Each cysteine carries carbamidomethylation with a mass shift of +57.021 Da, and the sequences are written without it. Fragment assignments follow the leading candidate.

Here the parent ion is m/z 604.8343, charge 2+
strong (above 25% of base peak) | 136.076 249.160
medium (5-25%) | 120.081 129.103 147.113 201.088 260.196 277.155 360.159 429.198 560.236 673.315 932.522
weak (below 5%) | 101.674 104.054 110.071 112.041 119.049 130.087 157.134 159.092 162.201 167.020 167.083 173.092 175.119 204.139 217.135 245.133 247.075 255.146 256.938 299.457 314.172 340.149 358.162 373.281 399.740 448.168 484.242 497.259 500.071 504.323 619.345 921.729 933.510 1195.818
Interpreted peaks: 147.113 is y1, 260.196 is y2, 373.281 is y3, 504.323 is y4, 619.345 is y5, 932.522 is y8, 277.155 is b2, 129.103 is y1-H2O, 130.087 is y1-NH3, 249.160 is a2, 173.092 is int AE-CO, 201.088 is int AE, 217.135 is int ML-CO, 245.133 is int ML, 247.075 is int DM, 314.172 is int IAE, 340.149 is int ELD-H2O, 358.162 is int ELD, 360.159 is int LDM, 429.198 is int AELD, 104.054 is imm M, 136.076 is imm Y
Top hit: YIAELDMLLK
ID confidence: 99%
PTMs: none | Elemental formula: C56H93N11O16S | Precursor error: +1.5 ppm | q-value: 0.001 | Protein match: ABC transporter substrate-binding protein (TPE_1665, S5ZNJ6) | Residues: 193-202 | Observed mass: 1207.654 Da

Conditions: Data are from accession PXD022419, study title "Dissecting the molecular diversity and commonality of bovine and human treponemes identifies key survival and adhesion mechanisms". Comparative genomics of bovine digital dermatitis treponemes, human treponemes and a bovine gastrointestinal treponeme, supported by shotgun proteomics of the sequenced strains grown in routine culture. Proteomes were used to confirm expression of genes unique to bovine strains, such as the phosphate utilisation cluster and the mannuronic acid sugar pathway. The sample: organism: Treponema pedis; material: cell pellet. The digest was prepared with trypsin. Analysis was carried out on Q Exactive.